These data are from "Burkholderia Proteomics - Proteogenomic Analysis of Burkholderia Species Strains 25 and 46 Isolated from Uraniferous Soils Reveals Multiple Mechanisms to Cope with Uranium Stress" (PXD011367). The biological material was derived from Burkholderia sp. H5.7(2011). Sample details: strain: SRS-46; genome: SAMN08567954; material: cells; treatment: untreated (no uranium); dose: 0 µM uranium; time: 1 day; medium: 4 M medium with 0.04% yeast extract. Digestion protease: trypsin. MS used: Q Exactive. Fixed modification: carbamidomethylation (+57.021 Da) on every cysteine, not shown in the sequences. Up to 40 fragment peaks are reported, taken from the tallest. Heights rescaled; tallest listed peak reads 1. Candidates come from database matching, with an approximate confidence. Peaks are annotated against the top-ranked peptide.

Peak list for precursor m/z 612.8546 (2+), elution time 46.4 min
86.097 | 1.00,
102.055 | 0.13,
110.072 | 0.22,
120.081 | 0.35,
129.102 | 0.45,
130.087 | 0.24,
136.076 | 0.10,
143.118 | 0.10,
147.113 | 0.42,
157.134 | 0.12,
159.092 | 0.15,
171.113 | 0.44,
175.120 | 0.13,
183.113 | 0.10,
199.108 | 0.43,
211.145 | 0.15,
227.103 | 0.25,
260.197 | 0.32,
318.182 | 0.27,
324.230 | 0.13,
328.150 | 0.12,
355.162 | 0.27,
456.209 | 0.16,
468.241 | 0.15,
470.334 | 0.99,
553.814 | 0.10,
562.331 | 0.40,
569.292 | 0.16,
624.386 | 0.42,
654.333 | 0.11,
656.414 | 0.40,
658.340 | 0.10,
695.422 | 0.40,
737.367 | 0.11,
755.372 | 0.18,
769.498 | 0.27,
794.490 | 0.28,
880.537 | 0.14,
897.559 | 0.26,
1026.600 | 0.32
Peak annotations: y(1) +K at 147.113, y(2) +L at 260.197, y(4) +PL at 470.334, y(5) +W at 656.414, y(6) +L at 769.498, y(7) +Q at 897.559, y(8) +E at 1026.600, y(9)^2 +P at 562.331, b(2) +TP at 199.108, b(3) +E at 328.150, b(4) +Q at 456.209, b(5) +L at 569.292, b(6) +W at 755.372, y(1)-H2O at 129.102, y(1)-NH3 at 130.087, y(7)-NH3 at 880.537, y(9)-NH3^2 at 553.814, b(6)-H2O at 737.367, a(2) at 171.113, int. PL at 211.145, int. PE at 227.103, int. PLL at 324.230, int. PEQ at 355.162, imm L/I at 86.097, imm E at 102.055, imm W at 159.092
Peptide: TPEQLWPLLK (0.65); alternatively TPEQLWPILK (0.30)
Leucine and isoleucine cannot be told apart here.
Measured neutral mass: 1223.695 Da